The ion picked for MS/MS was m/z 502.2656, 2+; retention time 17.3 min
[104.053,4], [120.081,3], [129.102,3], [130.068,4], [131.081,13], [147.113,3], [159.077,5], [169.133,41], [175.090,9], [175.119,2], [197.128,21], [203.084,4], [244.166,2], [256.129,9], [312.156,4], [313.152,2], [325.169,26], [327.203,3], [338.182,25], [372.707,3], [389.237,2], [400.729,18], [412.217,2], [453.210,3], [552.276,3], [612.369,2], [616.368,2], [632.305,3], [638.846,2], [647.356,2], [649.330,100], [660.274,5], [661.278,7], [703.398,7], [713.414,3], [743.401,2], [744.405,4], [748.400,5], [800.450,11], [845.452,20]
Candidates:
#1 SAPVPVDYR (very high, 99%)
Modifications: none; Molecular formula: C45H70N12O14; Calculated monoisotopic mass: 1002.5134 Da; Taxon: Akkermansia muciniphila; Order not fixed by the main ion series: S1-A2
Peak annotations: 131.08 a2, 159.08 b2, 169.13 int PV-CO, 175.12 y1, 197.13 int PV, 256.13 b3, 312.16 int PVD, 325.17 y5²⁺, 338.18 y2, 453.21 y3, 552.28 y4, 632.31 y5-NH3, 649.33 y5, 748.40 y6, 845.45 y7

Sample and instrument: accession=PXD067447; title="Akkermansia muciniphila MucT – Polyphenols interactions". Taxonomy: Akkermansia muciniphila ATCC BAA-835. The sample: strain: MucT (ATCC BAA-835); material: cells; medium: basal medium; treatment: vehicle control; time: 21 h. Digestion: trypsin. Instrument and fragmentation method: Orbitrap Exploris 480, HCD.